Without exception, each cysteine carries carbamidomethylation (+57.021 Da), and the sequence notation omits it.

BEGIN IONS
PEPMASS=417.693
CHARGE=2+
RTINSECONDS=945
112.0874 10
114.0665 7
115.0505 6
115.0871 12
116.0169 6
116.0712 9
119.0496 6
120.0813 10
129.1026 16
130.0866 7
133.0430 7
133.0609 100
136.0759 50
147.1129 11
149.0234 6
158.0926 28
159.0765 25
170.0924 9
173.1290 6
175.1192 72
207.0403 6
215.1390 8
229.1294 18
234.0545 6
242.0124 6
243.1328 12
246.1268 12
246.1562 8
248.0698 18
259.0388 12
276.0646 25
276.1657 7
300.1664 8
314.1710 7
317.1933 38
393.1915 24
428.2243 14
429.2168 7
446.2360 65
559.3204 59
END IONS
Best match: DCIEAAR (secure, 99%)
Modifications: only the fixed ones
Molecular formula: C32H55N11O13S
Theoretical neutral mass: 833.3702 Da
Matched intensity: 52%
Backbone bonds with an ion: 5 of 6
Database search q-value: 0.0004
Source protein: Drosophila dodeca-satellite protein 1 (Dp1, Q9U982)
Observed mass: 833.371 Da
Order not shown by the fragments: D1-C2
Ions assigned: y1+ 175.1192, y4+ 446.2360, y5+ 559.3204, y3+ 317.1933, y1-NH3+ 158.0926, b2+ 276.0646, a2+ 248.0698, y2-NH3+ 229.1294, y4-H2O+ 428.2243, int IE 243.1328, R-NH3 immonium 112.0874, y3-NH3+ 300.1664, y2+ 246.1562, int IE-CO 215.1390, int IEA 314.1710, C(cam) immonium 133.0430

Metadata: Sample organism: Drosophila melanogaster. Sample details: extract: affinity pull-down. Proteins were cut into peptides with trypsin. The mass spectrometer used was Q Exactive, with HCD as the fragmentation method.